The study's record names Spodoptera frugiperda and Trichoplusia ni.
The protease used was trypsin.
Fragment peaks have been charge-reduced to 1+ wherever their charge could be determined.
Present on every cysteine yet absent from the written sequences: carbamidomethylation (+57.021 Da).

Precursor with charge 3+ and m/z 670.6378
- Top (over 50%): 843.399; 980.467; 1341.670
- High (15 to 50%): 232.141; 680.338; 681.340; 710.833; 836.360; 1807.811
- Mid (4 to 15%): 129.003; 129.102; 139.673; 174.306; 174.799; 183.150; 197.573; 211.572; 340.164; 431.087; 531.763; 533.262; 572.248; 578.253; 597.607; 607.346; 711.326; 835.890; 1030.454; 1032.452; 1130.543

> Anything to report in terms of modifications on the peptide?
No modification to report.

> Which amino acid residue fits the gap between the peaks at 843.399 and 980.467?
Here the gap is 137.068, a match for histidine (H) with its residue mass of 137.059.

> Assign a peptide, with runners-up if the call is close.
TTHSYPDEVHYFVSDGR 0.99

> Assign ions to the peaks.
232.14 y2; 340.16 b3; 531.76 y9-NH3++; 533.26 y5; 572.25 b5-H2O; 680.34 y6; 710.83 y12++; 835.89 y14++; 843.40 y7; 980.47 y8; 1030.45 b9; 1807.81 y15

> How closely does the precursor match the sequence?
Referenced to the computed m/z of 670.6378, the error is 0.0 ppm.

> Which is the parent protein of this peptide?
Nodal modulator 3 (LOC113501382, A0A7E5WC73, Trichoplusia ni), residues 1075 to 1091.